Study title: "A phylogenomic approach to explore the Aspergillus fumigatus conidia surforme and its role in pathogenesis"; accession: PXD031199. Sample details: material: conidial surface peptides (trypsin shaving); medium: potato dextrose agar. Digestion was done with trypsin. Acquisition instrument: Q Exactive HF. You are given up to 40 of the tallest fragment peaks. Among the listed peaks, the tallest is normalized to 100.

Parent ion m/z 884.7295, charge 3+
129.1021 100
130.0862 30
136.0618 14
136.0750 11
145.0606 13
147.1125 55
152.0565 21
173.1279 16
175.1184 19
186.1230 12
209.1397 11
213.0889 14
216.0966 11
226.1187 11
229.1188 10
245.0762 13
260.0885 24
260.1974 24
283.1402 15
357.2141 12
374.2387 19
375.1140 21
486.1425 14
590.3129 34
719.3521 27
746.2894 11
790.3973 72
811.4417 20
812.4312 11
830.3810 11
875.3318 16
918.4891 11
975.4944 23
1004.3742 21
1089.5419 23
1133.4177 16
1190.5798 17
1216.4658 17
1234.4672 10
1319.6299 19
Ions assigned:
mz,ion
147.1125,y1 +K
260.1974,y2 +L
374.2387,y3 +N
590.3129,y5 +SE
719.3521,y6 +E
790.3973,y7 +A
918.4891,y8 +K
975.4944,y9 +G
1089.5419,y10 +N
1190.5798,y11 +T
1319.6299,y12 +E
145.0606,b2 +SG
260.0885,b3 +D
375.1140,b4 +D
746.2894,b7 +ENK
875.3318,b8 +E
1004.3742,b9 +E
1133.4177,b10 +E
1234.4672,b11 +T
129.1021,y1-H2O
130.0862,y1-NH3
357.2141,y3-NH3
486.1425,b5-H2O
1216.4658,b11-H2O
186.1230,int. GK
216.0966,int. TN
229.1188,int. VE
245.0762,int. DE
Call: SGDDENKEEETVETNGKAESENLK (99%)
Modifications: none; Molecular formula: C105H170N30O50; Precursor error: -0.6 ppm; Backbone bonds with an ion: 19 of 23; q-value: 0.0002; Measured neutral mass: 2651.167 Da; Order not shown by the fragments: S1-G2, E5-K7, S20-E21